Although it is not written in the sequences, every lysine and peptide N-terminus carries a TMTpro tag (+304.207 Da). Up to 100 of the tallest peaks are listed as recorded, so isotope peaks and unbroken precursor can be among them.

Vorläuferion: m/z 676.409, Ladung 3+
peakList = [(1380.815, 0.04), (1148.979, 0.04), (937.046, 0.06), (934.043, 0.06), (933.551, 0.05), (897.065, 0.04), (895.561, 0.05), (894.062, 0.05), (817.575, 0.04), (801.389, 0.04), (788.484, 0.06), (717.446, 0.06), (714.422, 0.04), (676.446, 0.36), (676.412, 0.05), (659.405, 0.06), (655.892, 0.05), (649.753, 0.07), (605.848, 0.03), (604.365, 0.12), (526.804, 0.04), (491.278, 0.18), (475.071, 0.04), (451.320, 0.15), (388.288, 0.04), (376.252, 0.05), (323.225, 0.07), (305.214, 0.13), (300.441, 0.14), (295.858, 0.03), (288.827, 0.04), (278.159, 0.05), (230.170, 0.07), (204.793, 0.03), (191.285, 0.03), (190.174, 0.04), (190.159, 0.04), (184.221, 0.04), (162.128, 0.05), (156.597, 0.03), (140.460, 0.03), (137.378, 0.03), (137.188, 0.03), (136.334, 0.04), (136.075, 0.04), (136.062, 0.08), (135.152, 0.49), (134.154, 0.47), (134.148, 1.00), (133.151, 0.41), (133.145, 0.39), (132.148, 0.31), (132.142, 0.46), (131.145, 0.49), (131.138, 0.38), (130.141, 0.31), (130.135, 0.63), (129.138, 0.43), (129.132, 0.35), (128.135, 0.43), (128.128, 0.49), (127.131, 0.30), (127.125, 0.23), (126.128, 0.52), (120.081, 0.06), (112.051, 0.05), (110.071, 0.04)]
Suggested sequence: ADLIAY(ph)LKK
P(correct): 99%
Calculated monoisotopic mass: 2026.2050 Da; Share of listed intensity explained: 80%; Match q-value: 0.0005
Peak assignments: 134.148 = tag reporter, 130.135 = tag reporter, 126.128 = tag reporter, 135.152 = tag reporter, 131.145 = tag reporter, 128.128 = tag reporter, 134.154 = tag reporter, 132.142 = tag reporter, 129.138 = tag reporter, 128.135 = tag reporter, 133.151 = tag reporter, 133.145 = tag reporter, 131.138 = tag reporter, 129.132 = tag reporter, 132.148 = tag reporter, 130.141 = tag reporter, 127.131 = tag reporter, 127.125 = tag reporter, 491.278 = b2+, 451.320 = y1+, 305.214 = whole tag, 604.365 = b3+, 788.484 = b5+, 717.446 = b4+, 655.892 = y5++, 376.252 = b1+, 676.412 = p+++, 136.075 = immonium Y

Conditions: Sample from Homo sapiens. Conditions of this sample: material: left ventricular myocardium. Digestion enzyme: trypsin. The peptides were measured on Q Exactive HF-X. The peak lists were processed by MaxQuant, which moves fragments of known charge to their 1+ m/z.